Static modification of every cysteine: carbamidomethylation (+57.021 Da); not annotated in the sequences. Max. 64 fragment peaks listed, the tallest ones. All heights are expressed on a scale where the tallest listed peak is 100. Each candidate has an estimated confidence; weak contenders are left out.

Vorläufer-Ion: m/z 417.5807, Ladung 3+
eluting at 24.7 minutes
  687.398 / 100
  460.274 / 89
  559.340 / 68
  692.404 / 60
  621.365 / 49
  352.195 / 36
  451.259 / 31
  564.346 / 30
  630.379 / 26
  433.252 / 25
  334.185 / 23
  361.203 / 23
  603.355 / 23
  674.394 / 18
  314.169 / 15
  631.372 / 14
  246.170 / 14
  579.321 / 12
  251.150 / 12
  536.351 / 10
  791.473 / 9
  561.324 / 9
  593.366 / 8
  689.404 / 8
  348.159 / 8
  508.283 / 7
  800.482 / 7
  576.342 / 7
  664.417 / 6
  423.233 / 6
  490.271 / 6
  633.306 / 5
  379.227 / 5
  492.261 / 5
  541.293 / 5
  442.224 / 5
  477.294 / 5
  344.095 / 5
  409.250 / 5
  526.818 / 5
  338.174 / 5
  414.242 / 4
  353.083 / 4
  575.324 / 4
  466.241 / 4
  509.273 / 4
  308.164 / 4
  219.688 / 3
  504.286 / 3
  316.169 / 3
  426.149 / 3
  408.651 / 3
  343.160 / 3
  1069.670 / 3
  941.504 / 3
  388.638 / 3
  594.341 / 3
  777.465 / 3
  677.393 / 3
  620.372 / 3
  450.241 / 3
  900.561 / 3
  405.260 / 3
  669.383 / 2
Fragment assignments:
b2 251.150
VVD internal 314.169
b3-H2O 334.185
b3 352.195
y3 361.203
b4-H2O 433.252
b4 451.259
y4 460.274
a5 536.351
y5 559.340
b5 564.346
b6-H2O 603.355
b6 621.365
y6 630.379
y7-H2O 669.383
b7-H2O 674.394
y7 687.398
b7 692.404
b8 791.473
y8 800.482
Peptide call: IHTVIGAVVDVK (98%)
Modified residues: none
Elemental formula: C57H99N15O16
Calculated mass: 1249.7394 Da
Precursor mass error: -15.3 ppm
Intensity explained: 74%
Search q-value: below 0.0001
Source protein: ATP synthase subunit beta (PDIGIT_LOCUS4140, A0A9W4U8R2)
Location: 49-60
Organism: Periconia digitata
Neutral mass: 1249.720 Da

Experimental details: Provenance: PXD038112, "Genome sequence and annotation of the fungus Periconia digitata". The sample under study is from Periconia digitata. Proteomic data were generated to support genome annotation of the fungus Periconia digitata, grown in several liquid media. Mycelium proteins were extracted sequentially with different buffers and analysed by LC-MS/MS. Cleavage enzyme: trypsin. The mass spectrometer used for acquisition was timsTOF Pro.